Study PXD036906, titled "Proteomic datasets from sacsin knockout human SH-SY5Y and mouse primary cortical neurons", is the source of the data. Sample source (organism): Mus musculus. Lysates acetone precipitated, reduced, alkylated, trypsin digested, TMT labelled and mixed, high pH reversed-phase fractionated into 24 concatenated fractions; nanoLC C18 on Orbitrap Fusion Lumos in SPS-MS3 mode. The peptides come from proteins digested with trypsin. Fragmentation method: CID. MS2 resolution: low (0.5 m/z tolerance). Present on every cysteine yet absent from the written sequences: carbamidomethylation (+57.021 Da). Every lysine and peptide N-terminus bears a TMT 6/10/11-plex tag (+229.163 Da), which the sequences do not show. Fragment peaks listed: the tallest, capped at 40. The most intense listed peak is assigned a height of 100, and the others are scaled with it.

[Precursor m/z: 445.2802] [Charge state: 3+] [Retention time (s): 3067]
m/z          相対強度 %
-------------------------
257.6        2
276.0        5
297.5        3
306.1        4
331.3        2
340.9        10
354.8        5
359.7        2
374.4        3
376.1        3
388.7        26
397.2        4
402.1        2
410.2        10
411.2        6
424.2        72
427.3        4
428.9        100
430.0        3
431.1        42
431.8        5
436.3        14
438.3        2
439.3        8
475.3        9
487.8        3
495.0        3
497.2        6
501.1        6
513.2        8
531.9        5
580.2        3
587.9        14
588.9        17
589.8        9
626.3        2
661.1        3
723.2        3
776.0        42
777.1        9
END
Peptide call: RGAPPLQLPR (fairly confident)
Chemical formula: C57[13C]4H105N18[15N]O14
Error: -0.4 ppm
Intensity explained: 4%
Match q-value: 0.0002
Protein's organism: Mus musculus
Precursor neutral mass: 1332.819 Da
Identified fragments: 513.2 = y4+ | 354.8 = b5++ | 531.9 = b8++ | 626.3 = y5+